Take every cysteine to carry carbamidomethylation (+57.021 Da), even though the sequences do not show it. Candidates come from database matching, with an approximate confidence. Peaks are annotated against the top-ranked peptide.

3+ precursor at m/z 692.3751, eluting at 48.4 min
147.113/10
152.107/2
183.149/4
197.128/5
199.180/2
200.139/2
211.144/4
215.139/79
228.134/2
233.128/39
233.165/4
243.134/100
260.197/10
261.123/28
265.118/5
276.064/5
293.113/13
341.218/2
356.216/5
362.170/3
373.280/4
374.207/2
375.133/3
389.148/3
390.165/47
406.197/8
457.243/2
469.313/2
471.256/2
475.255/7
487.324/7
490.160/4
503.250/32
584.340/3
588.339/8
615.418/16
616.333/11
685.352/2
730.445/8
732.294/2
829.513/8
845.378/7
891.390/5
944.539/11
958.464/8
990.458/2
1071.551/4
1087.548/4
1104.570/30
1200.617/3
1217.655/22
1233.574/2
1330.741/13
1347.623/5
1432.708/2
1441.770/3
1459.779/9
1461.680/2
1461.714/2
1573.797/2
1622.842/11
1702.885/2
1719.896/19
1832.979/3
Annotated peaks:
* 147.113 = y1 +K
* 260.197 = y2 +L
* 373.280 = y3 +L
* 487.324 = y4 +N
* 615.418 = y5 +K
* 730.445 = y6 +D
* 829.513 = y7 +V
* 944.539 = y8 +D
* 1104.570 = y9 +C
* 1217.655 = y10 +L
* 1330.741 = y11 +L
* 1459.779 = y12 +E
* 1622.842 = y13 +Y
* 1719.896 = y14 +P
* 1832.979 = y15 +L
* 243.134 = b2 +LE
* 356.216 = b3 +L
* 616.333 = b5 +PY
* 469.313 = y4-H2O
* 1087.548 = y9-NH3
* 1200.617 = y10-NH3
* 1441.770 = y12-H2O
* 215.139 = a2
* 588.339 = a5
* 183.149 = internal-LP-CO
* 200.139 = internal-NL-CO
* 211.144 = internal-LP
* 228.134 = internal-NL
* 233.128 = internal-PY-CO
* 261.123 = internal-PY
* 265.118 = internal-YE-CO
* 276.064 = internal-CD
* 293.113 = internal-YE
* 341.218 = internal-NLL
* 374.207 = internal-LPY
* 375.133 = internal-CDV
* 389.148 = internal-LCD
* 390.165 = internal-PYE
* 406.197 = internal-YEL
* 457.243 = internal-VDKN
* 471.256 = internal-DKNL
* 490.160 = internal-CDVD
* 503.250 = internal-ELPY
Assignment: LELPYELLCDVDKNLLK
Probability: 99%
Other candidates: none found
Molecular formula: C94H155N21O29S | Precursor mass error: +0.7 ppm | Matched intensity: 89% | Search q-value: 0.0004 | Species: Plasmodium falciparum | Neutral mass: 2074.103 Da | Residues whose order the peaks leave open: L1-E2

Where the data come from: The origin of the sample is Plasmodium falciparum 3D7. Recorded for this sample: strain: 3D7; genotype: PfMed31 HA-tagged; treatment: bait: PfMed31-HA. Digest: trypsin. The data come from Q Exactive.